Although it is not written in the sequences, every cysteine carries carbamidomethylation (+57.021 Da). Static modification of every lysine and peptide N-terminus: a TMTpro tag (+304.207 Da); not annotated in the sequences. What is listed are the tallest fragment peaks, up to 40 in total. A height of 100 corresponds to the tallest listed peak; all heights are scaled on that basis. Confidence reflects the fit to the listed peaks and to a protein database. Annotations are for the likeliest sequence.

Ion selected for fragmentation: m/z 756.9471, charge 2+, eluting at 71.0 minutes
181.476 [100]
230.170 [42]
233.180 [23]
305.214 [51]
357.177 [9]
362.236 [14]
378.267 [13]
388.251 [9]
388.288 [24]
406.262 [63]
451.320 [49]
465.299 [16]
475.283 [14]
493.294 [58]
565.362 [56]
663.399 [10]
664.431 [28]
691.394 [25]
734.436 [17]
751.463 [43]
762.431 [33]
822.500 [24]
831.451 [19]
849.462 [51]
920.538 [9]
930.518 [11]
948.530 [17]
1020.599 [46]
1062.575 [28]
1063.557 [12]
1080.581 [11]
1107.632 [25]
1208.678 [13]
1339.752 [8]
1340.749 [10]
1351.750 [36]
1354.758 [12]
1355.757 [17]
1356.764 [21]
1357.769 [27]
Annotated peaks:
ion	m/z
y1 +K	451.32
y2 +N	565.36
y3 +V	664.43
y4 +S	751.46
y5 +A	822.50
y7 +PT	1020.60
y8 +S	1107.63
b1 +T	406.26
b2 +S	493.29
b4 +PT	691.39
b5 +A	762.43
b6 +S	849.46
b7 +V	948.53
b8 +N	1062.58
y4-NH3	734.44
b2-H2O	475.28
b6-H2O	831.45
b7-H2O	930.52
a1	378.27
a2	465.30
a4	663.40
a7	920.54
SPTA internal	357.18
intact tag	305.21
Likeliest peptide: TSPTASVNK
Confidence: secure, 99%
Other candidates: n/a
Mods: only the fixed ones
Cleavages seen: 7 of 8
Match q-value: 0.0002
Protein match: Soluble lamin-associated protein of 75 kDa (Fam169a, Q5XG69)
Protein positions: 358-366
Taxon: Mus musculus
Observed mass: 1511.880 Da

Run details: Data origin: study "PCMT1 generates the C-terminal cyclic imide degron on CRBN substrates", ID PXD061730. Species listed for the study: Homo sapiens and Mus musculus. The sample: run type: fraction series; material: hippocampus; tmt channels: wild type and Crbn knockout mice (4 each); fraction: 10. Proteolysis: trypsin. Fragmentation: HCD; instrument: Orbitrap Eclipse.